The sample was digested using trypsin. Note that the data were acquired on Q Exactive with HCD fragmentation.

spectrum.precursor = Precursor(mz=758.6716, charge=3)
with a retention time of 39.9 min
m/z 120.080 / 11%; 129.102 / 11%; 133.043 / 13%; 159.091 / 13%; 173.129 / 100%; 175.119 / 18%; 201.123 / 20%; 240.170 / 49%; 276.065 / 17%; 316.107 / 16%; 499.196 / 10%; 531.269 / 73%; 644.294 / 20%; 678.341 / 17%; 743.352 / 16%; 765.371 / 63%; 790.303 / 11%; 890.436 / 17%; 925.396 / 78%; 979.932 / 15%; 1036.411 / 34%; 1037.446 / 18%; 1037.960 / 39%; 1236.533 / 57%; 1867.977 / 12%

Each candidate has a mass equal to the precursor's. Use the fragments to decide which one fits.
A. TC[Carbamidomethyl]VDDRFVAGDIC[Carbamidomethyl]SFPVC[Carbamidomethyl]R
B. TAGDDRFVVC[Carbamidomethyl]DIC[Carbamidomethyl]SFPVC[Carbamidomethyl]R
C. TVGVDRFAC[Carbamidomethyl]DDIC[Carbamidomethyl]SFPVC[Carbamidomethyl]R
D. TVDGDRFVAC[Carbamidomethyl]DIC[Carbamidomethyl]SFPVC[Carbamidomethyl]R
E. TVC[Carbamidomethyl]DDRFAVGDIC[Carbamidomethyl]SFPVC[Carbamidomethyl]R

D, i.e. TVDGDRFVAC[Carbamidomethyl]DIC[Carbamidomethyl]SFPVC[Carbamidomethyl]R.

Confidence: 99%
Fragment annotation: a2 at 173.13, y7 at 925.40, y4 at 531.27, y6 at 765.37, b11 at 1236.53, b6 at 644.29, b2 at 201.12, y17^2 at 1037.45, y1 at 175.12, y5 at 678.34, internal C[Carbamidomethyl]D at 276.07, b8 at 890.44, y16^2 at 979.93, Imm-C(cam) at 133.04, Imm-F at 120.08